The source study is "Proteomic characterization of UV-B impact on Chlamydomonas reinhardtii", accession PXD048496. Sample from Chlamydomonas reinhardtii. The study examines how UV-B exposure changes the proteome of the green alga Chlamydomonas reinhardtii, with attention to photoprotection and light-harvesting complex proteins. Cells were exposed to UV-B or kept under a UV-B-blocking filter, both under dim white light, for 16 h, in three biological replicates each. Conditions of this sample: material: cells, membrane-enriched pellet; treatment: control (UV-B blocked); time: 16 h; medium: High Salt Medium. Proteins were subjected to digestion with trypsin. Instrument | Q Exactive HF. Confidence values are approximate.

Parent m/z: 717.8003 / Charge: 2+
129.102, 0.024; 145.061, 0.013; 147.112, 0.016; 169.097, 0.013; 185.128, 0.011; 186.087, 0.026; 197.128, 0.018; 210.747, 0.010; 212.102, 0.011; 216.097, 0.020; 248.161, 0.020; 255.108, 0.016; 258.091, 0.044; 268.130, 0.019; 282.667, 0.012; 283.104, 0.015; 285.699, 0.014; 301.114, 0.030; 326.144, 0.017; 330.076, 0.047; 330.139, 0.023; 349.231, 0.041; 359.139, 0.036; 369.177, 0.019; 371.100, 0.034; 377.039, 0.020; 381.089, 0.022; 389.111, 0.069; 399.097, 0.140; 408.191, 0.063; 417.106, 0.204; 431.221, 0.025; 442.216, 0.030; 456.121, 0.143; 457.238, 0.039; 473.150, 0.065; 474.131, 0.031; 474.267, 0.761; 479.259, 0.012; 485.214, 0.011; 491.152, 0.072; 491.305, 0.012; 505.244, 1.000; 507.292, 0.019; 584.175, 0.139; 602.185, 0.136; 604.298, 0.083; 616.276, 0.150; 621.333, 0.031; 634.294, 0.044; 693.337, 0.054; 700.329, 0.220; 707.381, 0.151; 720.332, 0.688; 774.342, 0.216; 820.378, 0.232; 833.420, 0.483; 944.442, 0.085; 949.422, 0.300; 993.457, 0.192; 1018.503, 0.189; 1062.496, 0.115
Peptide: C[Pyro-carbamidomethyl]EGSGQISQPC[Carbamidomethyl]TK
Certainty: moderate
Interpreted peaks: 147.112 -> y1; 248.161 -> y2; 408.191 -> y3; 505.244 -> y4; 720.332 -> y6; 833.420 -> y7; 1018.503 -> y9; 330.076 -> b3; 417.106 -> b4; 474.131 -> b5; 602.185 -> b6; 129.102 -> y1-H2O; 616.276 -> y5-NH3; 944.442 -> y8-NH3; 399.097 -> b4-H2O; 456.121 -> b5-H2O; 584.175 -> b6-H2O; 389.111 -> a4; 145.061 -> int GS; 186.087 -> int GQ; 216.097 -> int SQ; 258.091 -> int PC[Carbamidomethyl]; 330.139 -> int GSGQ; 359.139 -> int PC[Carbamidomethyl]T; 457.238 -> int QISQ